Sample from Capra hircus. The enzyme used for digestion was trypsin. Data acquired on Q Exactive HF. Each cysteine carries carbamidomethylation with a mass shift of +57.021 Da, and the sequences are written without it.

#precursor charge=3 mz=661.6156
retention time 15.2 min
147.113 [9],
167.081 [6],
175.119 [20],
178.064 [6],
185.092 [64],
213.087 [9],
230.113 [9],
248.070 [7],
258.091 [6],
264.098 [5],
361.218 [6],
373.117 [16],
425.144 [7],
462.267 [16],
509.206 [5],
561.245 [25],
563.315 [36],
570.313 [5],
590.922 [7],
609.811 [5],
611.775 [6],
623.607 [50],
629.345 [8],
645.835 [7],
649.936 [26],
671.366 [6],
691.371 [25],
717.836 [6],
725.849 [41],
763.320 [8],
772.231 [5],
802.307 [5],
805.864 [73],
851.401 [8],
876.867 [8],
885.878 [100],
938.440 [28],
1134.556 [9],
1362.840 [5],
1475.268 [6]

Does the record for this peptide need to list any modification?
No reportable modification.

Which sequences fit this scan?
DPCCCRPVSCQTTVSR
Probability correct: 99%

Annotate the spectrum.
  885.878 y14(2+)
  805.864 y13(2+)
  185.092 a2
  725.849 y12(2+)
  563.315 y5
  938.440 y8
  691.371 y6
  175.119 y1
  462.267 y4
  373.117 b3
  213.087 b2
  230.113 int. QT
  1134.556 y10
  851.401 y7
  876.867 y14-H2O(2+)
  248.070 int. SC
  645.835 y11(2+)
  590.922 y14(3+)
  425.144 b6(2+)
  361.218 y3
  258.091 int. PC